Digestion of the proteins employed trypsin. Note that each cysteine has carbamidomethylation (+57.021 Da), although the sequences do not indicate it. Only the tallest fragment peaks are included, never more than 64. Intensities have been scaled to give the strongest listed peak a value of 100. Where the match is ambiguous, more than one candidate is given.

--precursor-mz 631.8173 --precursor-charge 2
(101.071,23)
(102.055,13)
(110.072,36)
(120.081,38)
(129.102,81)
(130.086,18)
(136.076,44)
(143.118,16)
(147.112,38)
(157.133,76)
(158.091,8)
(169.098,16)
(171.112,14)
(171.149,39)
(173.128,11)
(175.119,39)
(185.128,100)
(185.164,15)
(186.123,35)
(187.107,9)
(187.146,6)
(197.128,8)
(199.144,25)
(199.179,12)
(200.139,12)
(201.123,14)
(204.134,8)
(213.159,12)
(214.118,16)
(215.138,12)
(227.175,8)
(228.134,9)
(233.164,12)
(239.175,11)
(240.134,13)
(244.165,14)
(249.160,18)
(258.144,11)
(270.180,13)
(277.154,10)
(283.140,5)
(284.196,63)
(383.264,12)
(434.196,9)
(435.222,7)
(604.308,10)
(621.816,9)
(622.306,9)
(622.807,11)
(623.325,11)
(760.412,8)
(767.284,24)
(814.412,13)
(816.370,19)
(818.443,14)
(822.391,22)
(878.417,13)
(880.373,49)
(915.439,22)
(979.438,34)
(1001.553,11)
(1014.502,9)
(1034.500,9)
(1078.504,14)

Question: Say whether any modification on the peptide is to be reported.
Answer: Yes, oxidation on M8.

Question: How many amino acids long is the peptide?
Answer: Its length is 11 residues.

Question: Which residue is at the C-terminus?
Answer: Lysine (K).

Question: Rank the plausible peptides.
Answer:
1) ALVVLNDM[Oxidation]DEK (confidence 0.99)

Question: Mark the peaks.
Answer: 102.055 Imm-E, 129.102 y1-H2O, 130.086 y1-NH3, 147.112 y1, 157.133 a2, 185.128 b2, 258.144 y2-H2O, 284.196 b3, 383.264 b4, 622.807 p-H2O 2+, 767.284 y6, 816.370 y7-CH4SO, 880.373 y7, 915.439 y8-CH4SO, 979.438 y8, 1014.502 y9-CH4SO, 1078.504 y9